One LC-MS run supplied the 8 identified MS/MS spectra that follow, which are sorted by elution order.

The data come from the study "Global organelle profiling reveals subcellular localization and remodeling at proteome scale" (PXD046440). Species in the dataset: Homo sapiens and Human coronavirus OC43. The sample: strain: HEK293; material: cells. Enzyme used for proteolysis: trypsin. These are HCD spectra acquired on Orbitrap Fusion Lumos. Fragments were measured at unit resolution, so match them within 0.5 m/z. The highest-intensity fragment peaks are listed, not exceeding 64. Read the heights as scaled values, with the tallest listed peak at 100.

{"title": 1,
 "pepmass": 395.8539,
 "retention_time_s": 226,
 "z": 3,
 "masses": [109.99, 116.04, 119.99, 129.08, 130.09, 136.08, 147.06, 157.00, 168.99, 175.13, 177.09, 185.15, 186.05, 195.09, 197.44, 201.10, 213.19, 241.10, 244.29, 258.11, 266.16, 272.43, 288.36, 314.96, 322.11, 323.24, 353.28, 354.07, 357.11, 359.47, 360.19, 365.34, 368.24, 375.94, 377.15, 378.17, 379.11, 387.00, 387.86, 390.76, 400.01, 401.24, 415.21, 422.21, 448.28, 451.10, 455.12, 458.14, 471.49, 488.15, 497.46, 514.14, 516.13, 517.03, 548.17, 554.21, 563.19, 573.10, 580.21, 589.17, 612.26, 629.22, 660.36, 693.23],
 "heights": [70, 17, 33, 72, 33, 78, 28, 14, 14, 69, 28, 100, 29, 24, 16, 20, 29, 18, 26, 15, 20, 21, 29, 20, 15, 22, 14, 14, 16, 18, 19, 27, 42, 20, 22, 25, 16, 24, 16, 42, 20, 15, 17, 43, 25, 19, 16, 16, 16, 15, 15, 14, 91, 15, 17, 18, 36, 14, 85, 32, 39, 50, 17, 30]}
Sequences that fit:
1. AEAESM[Oxidation]YQIK	fairly high, 85%
2. another sequence or form	very low, 15%
Calculated monoisotopic mass: 1184.5383 Da; Precursor mass error: +1.3 ppm; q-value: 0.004
What each peak is:
129.08 y1-H2O
136.08 Imm-Y
147.06 y1
201.10 b2
390.76 b7-H2O²⁺
488.15 b5

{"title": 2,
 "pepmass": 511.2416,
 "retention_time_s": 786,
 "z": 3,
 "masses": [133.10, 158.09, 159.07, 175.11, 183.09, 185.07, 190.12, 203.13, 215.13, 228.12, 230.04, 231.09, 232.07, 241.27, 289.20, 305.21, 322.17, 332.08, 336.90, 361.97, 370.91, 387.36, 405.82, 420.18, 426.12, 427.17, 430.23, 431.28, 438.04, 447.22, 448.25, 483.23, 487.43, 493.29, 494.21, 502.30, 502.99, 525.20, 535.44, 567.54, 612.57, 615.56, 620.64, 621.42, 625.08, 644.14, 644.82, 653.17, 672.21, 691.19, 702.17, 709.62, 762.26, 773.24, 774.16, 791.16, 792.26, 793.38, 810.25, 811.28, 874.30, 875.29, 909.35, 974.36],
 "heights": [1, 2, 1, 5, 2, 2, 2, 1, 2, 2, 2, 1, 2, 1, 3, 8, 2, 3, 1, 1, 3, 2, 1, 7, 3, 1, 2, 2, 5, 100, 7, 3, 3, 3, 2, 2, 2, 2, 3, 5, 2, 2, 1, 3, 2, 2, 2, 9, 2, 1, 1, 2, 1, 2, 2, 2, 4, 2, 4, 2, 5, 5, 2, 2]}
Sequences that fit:
1. GAVGNC[Carbamidomethyl]VTTM[Oxidation]VHNR	high, 99%
Calculated monoisotopic mass: 1530.7031 Da; Precursor mass error: -0.1 ppm; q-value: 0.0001
What each peak is:
175.11 y1
289.20 y2
387.36 y6²⁺
426.12 y3
487.43 y8²⁺
653.17 y11²⁺
773.24 y6
874.30 y7

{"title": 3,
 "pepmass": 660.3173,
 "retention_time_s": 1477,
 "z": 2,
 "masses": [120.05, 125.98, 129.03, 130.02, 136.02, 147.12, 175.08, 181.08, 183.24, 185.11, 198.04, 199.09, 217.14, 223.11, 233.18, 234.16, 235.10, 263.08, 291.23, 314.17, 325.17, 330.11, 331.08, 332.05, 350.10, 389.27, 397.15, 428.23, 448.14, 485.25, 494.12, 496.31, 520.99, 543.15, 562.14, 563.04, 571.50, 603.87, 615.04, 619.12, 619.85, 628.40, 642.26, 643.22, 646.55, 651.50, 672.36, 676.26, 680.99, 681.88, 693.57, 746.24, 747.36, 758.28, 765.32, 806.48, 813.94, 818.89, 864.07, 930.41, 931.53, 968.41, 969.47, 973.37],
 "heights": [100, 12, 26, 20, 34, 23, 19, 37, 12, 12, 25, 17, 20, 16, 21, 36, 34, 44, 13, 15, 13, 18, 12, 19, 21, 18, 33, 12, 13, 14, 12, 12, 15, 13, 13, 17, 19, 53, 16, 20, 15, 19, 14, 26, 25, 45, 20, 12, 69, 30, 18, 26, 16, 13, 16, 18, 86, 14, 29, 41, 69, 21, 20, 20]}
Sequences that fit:
1. IPSEM[Oxidation]PSPNFGK	fairly high, 95%
Calculated monoisotopic mass: 1318.6227 Da; Precursor mass error: -2.0 ppm; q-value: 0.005
What each peak is:
120.05 Imm-F
129.03 y1-H2O
147.12 y1
183.24 a2
325.17 y6²⁺
448.14 y4-NH3
562.14 y5
603.87 y11²⁺
651.50 precursor-H2O²⁺
746.24 y7
747.36 y7 isotope
758.28 b7

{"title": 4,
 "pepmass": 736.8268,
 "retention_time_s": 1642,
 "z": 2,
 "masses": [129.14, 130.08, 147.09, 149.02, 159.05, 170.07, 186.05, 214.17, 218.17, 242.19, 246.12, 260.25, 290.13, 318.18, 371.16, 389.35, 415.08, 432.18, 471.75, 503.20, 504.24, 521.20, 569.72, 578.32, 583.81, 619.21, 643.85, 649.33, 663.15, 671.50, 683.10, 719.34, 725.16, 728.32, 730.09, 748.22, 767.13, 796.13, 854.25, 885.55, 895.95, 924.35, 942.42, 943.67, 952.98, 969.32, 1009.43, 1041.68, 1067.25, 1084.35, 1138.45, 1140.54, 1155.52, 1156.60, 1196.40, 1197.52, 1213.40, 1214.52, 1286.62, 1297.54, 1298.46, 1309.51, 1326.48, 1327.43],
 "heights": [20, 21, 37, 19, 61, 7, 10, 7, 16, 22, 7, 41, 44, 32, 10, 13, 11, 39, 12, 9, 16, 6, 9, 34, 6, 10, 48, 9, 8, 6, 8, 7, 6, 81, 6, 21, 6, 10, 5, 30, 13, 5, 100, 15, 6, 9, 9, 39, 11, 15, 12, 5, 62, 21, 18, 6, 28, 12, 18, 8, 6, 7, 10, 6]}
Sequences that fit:
1. WMNVGHEDDELK	fairly high, 90%
2. ETLEM[Oxidation]FSDDIEK	very low, 5%
More than one peptide fits the precursor and some of the fragments.
Calculated monoisotopic mass: 1471.6402 Da; Precursor mass error: -0.8 ppm
What each peak is for the leading candidate:
129.14 y1-H2O
130.08 y1-NH3
147.09 y1
242.19 y2-H2O
260.25 y2
290.13 a2
318.18 b2
371.16 y3-H2O
389.35 y3
415.08 b3-NH3
432.18 b3
471.75 y8²⁺
503.20 a4
504.24 y4
521.20 y9²⁺
578.32 y10²⁺
619.21 y5
643.85 y11²⁺
725.16 b6
748.22 y6
854.25 b7
885.55 y7
924.35 y8-H2O
942.42 y8
969.32 b8
1041.68 y9
1067.25 b9-NH3
1084.35 b9
1138.45 y10-NH3
1155.52 y10
1156.60 y10 isotope
1196.40 b10-NH3
1197.52 b10-NH3 isotope
1213.40 b10
1214.52 b10 isotope
1286.62 y11
1309.51 b11-NH3
1326.48 b11
1327.43 b11 isotope

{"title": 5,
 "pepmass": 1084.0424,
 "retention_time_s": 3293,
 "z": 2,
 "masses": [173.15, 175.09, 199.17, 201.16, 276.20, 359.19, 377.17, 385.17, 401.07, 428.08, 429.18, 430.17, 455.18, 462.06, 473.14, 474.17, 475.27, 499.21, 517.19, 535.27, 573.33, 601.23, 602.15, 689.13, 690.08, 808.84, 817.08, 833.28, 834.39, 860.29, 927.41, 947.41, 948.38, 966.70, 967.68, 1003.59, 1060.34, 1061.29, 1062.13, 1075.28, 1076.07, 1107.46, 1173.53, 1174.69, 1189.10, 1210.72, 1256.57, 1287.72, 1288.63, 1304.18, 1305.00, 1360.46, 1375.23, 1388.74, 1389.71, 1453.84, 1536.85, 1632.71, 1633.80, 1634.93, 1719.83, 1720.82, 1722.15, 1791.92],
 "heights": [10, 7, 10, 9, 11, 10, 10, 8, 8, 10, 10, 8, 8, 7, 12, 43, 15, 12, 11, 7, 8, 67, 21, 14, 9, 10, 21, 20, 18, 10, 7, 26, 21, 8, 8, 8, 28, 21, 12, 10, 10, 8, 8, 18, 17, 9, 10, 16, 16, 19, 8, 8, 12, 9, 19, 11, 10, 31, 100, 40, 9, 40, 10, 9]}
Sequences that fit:
1. AGFTASPFTNLLNGSSQPTTR	high, 99%
Calculated monoisotopic mass: 2166.0705 Da; Precursor mass error: -0.1 ppm; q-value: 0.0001
What each peak is:
175.09 y1
276.20 y2 or b3
359.19 b4-H2O or y3-H2O
377.17 y3 or b4
474.17 y4
475.27 y4 isotope
517.19 b6-H2O
535.27 b6
689.13 y6
817.08 y15²⁺
833.28 y8
860.29 y16²⁺
947.41 y9
1060.34 y10
1061.29 y10 isotope
1107.46 b11
1173.53 y11
1287.72 y12
1288.63 y12 isotope
1388.74 y13
1632.71 y15
1719.83 y16

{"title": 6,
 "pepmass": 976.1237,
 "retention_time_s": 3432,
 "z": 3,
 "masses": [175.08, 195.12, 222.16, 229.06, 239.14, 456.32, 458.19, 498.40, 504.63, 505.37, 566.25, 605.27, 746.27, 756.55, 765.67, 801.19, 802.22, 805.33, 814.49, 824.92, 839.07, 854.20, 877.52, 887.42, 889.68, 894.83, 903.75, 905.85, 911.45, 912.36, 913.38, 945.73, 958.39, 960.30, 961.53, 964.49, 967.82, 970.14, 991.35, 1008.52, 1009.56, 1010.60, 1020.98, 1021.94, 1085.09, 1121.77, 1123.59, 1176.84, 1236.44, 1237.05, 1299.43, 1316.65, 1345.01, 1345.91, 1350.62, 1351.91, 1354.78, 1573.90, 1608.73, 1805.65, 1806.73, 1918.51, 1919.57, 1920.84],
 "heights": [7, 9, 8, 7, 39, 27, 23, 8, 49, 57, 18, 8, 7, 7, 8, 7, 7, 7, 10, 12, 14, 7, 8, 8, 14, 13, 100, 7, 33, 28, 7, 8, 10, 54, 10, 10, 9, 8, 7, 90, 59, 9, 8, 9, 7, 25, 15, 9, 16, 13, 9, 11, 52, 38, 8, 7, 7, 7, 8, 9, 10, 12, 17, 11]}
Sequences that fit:
1. THGC[Carbamidomethyl]PEWREEC[Carbamidomethyl]SFELPPGALDGLLR	high, 99%
Calculated monoisotopic mass: 2925.3538 Da; Precursor mass error: -1.5 ppm; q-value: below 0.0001
What each peak is:
175.08 y1
239.14 b2
456.32 y9²⁺ or b4
458.19 y4
504.63 y10²⁺ or b12-H2O³⁺
765.67 b12²⁺
814.49 y8
839.07 b13²⁺
887.42 y16²⁺
894.83 b14-NH3²⁺ or b14-H2O²⁺
903.75 b14²⁺
911.45 y9
960.30 b15²⁺
970.14 precursor-H2O³⁺
991.35 y10-NH3
1008.52 y10
1009.56 y10 isotope
1020.98 y18-H2O²⁺
1121.77 y11
1236.44 y21²⁺
1345.01 y23²⁺
1805.65 b14
1806.73 b14 isotope
1918.51 b15
1919.57 b15 isotope

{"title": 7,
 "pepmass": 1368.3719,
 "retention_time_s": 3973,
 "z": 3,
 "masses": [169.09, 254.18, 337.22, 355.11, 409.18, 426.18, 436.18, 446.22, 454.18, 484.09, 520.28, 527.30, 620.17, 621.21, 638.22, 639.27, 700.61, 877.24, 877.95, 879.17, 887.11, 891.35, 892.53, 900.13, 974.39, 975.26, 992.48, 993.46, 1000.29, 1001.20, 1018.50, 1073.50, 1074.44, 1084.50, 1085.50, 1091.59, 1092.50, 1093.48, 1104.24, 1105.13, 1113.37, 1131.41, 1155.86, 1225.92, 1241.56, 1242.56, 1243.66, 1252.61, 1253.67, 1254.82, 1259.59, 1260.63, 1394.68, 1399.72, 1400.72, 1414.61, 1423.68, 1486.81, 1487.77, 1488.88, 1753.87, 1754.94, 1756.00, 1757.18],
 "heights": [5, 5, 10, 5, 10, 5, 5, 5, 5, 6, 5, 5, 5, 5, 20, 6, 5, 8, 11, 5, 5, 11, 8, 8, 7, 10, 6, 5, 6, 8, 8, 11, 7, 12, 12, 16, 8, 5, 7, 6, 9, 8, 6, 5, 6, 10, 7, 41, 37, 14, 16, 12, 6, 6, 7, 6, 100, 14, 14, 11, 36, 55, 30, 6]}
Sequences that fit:
1. LTLSSAC[Carbamidomethyl]DGLLQPPVDTQPGVTVPAVSFPAPSPVEESALR	fairly high, 90%
Calculated monoisotopic mass: 4102.0933 Da; Precursor mass error: +0.1 ppm; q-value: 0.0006
What each peak is:
446.22 y4
877.95 y17²⁺
1018.50 b10
1084.50 y10
1104.24 y22²⁺
1131.41 b11
1241.56 b12-H2O
1242.56 b12-NH3
1243.66 b12-NH3 isotope
1252.61 y12
1253.67 y12 isotope
1259.59 b12
1260.63 b12 isotope
1399.72 y13
1400.72 y13 isotope
1486.81 y14 or y29²⁺
1753.87 y17

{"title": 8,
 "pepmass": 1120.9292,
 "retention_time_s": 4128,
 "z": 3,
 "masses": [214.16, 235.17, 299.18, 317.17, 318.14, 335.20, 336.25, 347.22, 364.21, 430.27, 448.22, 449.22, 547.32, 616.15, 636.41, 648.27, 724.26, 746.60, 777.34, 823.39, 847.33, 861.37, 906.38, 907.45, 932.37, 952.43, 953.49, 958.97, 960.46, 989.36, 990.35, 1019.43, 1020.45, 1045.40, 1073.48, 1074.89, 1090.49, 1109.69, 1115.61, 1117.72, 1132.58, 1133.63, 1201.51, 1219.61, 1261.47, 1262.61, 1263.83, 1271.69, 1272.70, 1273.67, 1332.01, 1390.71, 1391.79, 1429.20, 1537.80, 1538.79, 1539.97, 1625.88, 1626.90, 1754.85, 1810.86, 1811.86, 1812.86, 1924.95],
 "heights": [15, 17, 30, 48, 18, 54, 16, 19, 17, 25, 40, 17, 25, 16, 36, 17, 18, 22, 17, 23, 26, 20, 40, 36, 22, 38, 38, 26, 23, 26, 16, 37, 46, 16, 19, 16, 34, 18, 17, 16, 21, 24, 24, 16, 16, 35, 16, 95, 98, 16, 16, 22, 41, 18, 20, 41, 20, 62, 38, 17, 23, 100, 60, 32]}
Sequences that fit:
1. LHLVNFVEPVGLNYSM[Oxidation]FIPTLLNQGTTAQK	fairly high, 90%
Calculated monoisotopic mass: 3359.7588 Da; Precursor mass error: +2.1 ppm; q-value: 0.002
What each peak is:
364.21 b3
430.27 y4-NH3
636.41 y12²⁺
724.26 b6
823.39 b7
847.33 y8
906.38 b16-H2O²⁺
952.43 b8
960.46 y9
989.36 b17²⁺
1045.40 b18²⁺
1073.48 y10
1201.51 b21²⁺
1271.69 y12
1811.86 b16-H2O
1812.86 b16-H2O isotope